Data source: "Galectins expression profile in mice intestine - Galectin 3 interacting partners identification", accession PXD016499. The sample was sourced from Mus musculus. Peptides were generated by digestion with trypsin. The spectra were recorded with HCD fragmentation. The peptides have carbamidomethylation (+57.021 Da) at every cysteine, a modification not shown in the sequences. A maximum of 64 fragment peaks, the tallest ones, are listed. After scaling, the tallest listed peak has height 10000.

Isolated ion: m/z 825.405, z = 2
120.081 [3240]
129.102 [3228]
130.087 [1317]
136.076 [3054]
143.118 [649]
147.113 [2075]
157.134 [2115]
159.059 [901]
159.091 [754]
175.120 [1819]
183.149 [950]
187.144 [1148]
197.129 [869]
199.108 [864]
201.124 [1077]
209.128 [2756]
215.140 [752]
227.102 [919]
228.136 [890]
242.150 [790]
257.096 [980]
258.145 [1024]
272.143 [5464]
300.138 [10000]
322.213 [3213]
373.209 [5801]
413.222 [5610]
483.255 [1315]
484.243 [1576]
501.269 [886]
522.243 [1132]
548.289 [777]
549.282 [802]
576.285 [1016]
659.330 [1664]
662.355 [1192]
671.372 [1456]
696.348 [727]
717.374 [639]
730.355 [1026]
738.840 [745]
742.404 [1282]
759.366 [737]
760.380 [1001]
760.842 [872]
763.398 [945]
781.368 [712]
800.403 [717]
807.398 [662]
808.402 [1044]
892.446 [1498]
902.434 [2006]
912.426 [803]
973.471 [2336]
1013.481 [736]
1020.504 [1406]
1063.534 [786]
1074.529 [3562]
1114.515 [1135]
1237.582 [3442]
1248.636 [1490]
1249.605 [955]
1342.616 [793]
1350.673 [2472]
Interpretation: (+26)-LCLYTACAGIQPEK
Estimated confidence: 0.90
Alternatives: none close
Mods: an acetaldehyde adduct on the N-terminus | Calculated monoisotopic mass: 1648.7953 Da | Intensity explained: 58% | Cleavages seen: 10 of 13 | Species: Mus musculus | Residues whose order the peaks leave open: L1-C2, G9-I10, P12-E13
What each peak is:
129.10: y(1)-H2O+
130.09: y(1)-NH3+
136.08: Imm-Y
147.11: y(1)+
199.11: int. PE-CO
227.10: int. PE
242.15: int. IQ
258.15: y(2)-H2O+
272.14: a(2)+
300.14: b(2)+
373.21: y(3)+
413.22: b(3)+
483.26: y(4)-H2O+
484.24: y(4)-NH3+
501.27: y(4)+
548.29: a(4)+
576.29: b(4)+
671.37: y(6)+
730.36: b(6)-H2O+
742.40: y(7)+
902.43: y(8)+
973.47: y(9)+
1074.53: y(10)+
1237.58: y(11)+
1350.67: y(12)+